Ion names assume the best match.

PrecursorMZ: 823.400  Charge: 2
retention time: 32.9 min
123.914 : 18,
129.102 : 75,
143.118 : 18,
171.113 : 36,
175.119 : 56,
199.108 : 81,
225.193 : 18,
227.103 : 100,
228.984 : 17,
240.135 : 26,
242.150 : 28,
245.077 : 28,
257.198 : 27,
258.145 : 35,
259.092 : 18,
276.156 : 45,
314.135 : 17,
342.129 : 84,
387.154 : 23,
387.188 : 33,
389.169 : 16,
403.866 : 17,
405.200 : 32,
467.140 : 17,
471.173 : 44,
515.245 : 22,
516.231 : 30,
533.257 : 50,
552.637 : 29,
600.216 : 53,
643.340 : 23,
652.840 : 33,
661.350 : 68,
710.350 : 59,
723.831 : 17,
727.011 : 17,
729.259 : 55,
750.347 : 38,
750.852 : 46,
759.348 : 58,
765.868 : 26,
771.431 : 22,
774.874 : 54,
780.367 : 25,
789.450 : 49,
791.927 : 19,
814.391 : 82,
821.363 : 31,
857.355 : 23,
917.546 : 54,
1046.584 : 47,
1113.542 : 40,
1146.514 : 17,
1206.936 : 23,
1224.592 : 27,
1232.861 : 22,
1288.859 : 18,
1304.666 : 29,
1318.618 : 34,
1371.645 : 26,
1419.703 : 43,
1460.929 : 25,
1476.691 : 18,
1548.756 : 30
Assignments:
y2 276.156
y3 405.200
y4 533.257
y5 661.350
y6 789.450
y7 917.546
y8 1046.584
y10 1304.666
y10++ 652.840
y11 1419.703
y11++ 710.350
y12 1548.756
y12++ 774.874
b2 227.103
b3 342.129
b4 471.173
b5 600.216
b6 729.259
b7 857.355
b9 1113.542
b12++ 750.347
y1-H2O 129.102
y2-H2O 258.145
y3-H2O 387.188
y4-H2O 515.245
y4-NH3 516.231
y5-H2O 643.340
y6-H2O 771.431
y12-H2O++ 765.868
a2 199.108
a3 314.135
prec-H2O++ 814.391
int. ED 245.077
int. KK 257.198
int. EE 259.092
int. QEE 387.154
b12++ isotope 750.852
Proposed peptide: PEDEEEKKKQEEK (99%)
Mods: none; Formula: C68H112N18O29; Calculated monoisotopic mass: 1644.7843 Da; Share of listed intensity explained: 71%; Cleavages seen: 12 of 12; Order not shown by the fragments: none

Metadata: The sample was sourced from Homo sapiens. Conditions of this sample: clinical group: histologically normal; time: adult; material: ovary; extract: SDS-PAGE gel protein fractionation; method: gel fractionation, LTQ Orbitrap Elite; fraction: 10. Acquired with HCD fragmentation.